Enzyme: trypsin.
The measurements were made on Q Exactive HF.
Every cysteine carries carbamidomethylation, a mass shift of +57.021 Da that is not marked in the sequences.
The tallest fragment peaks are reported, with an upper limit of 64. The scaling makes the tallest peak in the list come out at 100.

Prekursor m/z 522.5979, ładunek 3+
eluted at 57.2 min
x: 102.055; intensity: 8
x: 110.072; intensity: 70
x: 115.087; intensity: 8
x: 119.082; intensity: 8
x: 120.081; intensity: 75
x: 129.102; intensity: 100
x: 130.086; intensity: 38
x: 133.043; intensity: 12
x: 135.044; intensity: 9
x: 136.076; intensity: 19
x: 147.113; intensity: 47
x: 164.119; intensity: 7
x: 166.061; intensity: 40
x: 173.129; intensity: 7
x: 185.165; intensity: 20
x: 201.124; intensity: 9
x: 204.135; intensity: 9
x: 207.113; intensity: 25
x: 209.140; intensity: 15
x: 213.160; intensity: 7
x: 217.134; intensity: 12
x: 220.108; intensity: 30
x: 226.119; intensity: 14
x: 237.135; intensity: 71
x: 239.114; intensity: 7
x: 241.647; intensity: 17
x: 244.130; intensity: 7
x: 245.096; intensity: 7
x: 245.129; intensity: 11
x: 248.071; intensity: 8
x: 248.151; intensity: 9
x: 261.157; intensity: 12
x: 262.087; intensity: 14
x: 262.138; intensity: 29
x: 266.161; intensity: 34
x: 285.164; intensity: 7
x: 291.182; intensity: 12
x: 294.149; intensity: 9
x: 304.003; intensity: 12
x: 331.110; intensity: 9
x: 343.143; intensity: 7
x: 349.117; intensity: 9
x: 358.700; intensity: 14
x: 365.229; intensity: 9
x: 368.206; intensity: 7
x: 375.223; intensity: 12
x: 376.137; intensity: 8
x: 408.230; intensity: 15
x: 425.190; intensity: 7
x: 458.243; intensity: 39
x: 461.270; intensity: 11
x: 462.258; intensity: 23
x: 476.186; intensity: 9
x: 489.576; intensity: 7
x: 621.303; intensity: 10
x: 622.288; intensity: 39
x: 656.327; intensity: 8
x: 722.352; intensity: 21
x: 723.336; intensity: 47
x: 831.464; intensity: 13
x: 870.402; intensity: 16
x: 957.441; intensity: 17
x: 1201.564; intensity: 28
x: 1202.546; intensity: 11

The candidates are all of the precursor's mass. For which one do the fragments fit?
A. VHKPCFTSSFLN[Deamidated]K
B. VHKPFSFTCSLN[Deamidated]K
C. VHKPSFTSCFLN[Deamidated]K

The answer is B. Matched b and y fragment ions: 6 for A, 11 for B and 7 for C.

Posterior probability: 0.98
Explained peaks:
m/z 147.11: y1+
m/z 262.14: y2+
m/z 375.22: y3+
m/z 462.26: y4+
m/z 622.29: y5+
m/z 723.34: y6+
m/z 870.40: y7+
m/z 957.44: y8+
m/z 1201.56: y10+
m/z 489.58: y12+++
m/z 237.14: b2+
m/z 365.23: b3+
m/z 129.10: y1-H2O+
m/z 130.09: y1-NH3+
m/z 244.13: y2-H2O+
m/z 656.33: y11-H2O++
m/z 209.14: a2+
m/z 173.13: SL-CO internal
m/z 201.12: SL internal
m/z 217.13: PF-CO internal
m/z 245.13: PF internal
m/z 248.07: CS internal
m/z 262.09: TC internal
m/z 266.16: HK internal
m/z 331.11: TCS-H2O internal
m/z 349.12: TCS internal
m/z 110.07: imm(H)
m/z 120.08: imm(F)
m/z 133.04: imm(C(cam))